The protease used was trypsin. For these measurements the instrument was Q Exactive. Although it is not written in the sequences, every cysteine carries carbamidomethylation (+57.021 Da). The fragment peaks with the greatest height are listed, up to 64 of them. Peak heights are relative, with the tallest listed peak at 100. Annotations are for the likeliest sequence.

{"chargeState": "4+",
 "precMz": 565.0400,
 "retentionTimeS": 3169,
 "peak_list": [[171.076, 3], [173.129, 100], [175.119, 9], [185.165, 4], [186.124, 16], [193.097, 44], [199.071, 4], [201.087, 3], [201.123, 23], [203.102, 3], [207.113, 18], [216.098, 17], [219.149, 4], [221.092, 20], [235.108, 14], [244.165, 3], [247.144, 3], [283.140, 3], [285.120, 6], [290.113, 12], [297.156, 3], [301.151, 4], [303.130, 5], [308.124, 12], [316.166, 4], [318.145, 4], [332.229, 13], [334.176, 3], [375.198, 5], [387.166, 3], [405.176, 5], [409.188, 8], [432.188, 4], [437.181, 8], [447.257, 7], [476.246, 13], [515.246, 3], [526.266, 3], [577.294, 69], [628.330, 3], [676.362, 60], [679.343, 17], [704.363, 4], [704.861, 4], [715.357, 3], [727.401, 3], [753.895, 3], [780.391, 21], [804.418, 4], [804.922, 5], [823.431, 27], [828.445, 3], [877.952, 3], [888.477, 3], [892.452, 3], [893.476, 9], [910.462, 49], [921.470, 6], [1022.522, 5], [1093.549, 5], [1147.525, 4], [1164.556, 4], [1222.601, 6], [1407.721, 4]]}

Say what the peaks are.
y3 +GKK = 332.229; y4 +D = 447.257; y6 +TM = 679.343; y7 +T = 780.391; y8 +I = 893.476; y9 +E = 1022.522; y10 +A = 1093.549; y11 +E = 1222.601; y13 +GK = 1407.721; y13^2+ = 704.363; y14^2+ +V = 753.895; y15^2+ +T = 804.418; y16^2+ +F = 877.952; y17^2+ +S = 921.470; b2 +TV = 201.123; a2 = 173.129; int(TNS-18) = 285.120; int(DGK) = 301.151; int(TNS) = 303.130; int(MDGK) = 432.188; y13^2+ isotope = 704.861; y15^2+ isotope = 804.922

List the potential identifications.
1. TVTNSFTVGKEAEITTMDGKK 99%
Probable co-eluting peptide: GYSFVTTAER, charge 2, m/z 565.78; its peaks: y1 = 175.119; b2 = 221.092; b3 = 308.124; y3 = 375.198; y4 = 476.246; y5 = 577.294; y6 = 676.362; y7 = 823.431; y8 = 910.462